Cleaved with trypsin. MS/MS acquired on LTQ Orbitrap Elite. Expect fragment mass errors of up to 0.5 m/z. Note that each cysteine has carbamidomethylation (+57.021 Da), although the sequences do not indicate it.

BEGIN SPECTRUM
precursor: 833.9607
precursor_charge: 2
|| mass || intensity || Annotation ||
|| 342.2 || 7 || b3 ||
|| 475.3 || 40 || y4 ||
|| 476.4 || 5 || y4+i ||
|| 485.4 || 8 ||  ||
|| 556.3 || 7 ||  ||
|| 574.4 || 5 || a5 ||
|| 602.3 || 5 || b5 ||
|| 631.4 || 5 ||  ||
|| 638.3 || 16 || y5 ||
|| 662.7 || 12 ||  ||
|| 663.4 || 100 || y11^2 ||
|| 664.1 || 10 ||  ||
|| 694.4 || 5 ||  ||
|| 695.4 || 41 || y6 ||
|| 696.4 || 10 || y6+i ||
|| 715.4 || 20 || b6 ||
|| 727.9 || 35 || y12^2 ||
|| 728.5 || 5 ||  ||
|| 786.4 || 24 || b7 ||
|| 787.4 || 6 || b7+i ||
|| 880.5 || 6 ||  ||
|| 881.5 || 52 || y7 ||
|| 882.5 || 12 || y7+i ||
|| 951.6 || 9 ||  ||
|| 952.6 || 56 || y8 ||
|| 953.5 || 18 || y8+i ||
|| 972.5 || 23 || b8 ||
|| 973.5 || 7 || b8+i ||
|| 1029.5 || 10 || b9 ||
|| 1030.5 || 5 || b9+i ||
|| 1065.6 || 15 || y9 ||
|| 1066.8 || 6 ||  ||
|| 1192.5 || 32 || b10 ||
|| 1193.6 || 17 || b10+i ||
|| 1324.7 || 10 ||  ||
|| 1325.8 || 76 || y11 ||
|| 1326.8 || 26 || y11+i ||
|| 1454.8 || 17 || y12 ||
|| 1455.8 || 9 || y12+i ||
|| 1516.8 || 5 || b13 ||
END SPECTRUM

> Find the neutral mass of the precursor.
By the relation M = (m/z − 1.00728) × 2, M is 1665.907 Da.

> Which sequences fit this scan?
IVEPYIAWGYPNLK[+4.0251]
ID confidence: very strong
Runners-up: n/a